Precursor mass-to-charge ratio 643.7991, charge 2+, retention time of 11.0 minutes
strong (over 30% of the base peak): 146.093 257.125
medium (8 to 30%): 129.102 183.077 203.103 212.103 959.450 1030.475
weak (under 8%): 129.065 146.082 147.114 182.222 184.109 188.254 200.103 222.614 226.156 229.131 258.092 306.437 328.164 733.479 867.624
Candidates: {"(+57.02)-AQAGANTRPC(+57.02)PS": "40%"}
Fragment ions: {"b1": 129.07, "AGA internal": 200.10, "y2": 203.10, "a2": 229.13, "b2": 257.13, "b3": 328.16, "y9": 959.45, "y10": 1030.48}

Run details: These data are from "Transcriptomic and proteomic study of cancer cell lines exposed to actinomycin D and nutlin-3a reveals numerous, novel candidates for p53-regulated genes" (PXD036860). Sample source (organism): Homo sapiens. Sample details: strain: A549; time: 48 h; medium: DMEM + 10% FBS 24 h, then serum-free DMEM 24 h. Proteins were subjected to digestion with trypsin. Fragmentation was carried out by HCD, with Q Exactive as the instrument.